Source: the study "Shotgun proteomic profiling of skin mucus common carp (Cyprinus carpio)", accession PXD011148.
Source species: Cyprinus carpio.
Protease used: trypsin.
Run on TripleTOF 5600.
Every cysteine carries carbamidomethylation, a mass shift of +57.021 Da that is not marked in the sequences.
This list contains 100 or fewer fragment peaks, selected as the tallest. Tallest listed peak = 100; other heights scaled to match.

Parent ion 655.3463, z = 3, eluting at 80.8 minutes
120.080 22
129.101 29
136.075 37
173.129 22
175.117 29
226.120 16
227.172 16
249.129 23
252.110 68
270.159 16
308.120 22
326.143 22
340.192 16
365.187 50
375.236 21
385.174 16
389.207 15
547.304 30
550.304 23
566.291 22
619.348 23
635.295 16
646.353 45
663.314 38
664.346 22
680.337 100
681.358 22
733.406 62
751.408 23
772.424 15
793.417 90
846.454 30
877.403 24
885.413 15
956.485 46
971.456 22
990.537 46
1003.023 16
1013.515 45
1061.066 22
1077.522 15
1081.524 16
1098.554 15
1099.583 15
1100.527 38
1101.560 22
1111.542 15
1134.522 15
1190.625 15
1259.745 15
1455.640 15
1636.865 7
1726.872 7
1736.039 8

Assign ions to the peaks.
175.117: y1+
566.291: y4+
680.337: y5+
793.417: y6+
956.485: y7+
1013.515: y8+
1100.527: y9+
252.110: b2+
365.187: b3+
751.408: b7+
663.314: y5-NH3+
547.304: b5-H2O+
733.406: b7-H2O+
990.537: b10-H2O+
136.075: imm(Y)

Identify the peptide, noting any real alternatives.
NHLLSVSLSGYINYLDR [99%]

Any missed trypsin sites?
None were missed.

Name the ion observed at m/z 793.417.
The identity of the m/z 793.417 peak is y6+: the last 6 residues (INYLDR), charge 1+.

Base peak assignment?
The ion at m/z 680.337 is y5+, corresponding to the last 5 residues (NYLDR), charge 1+.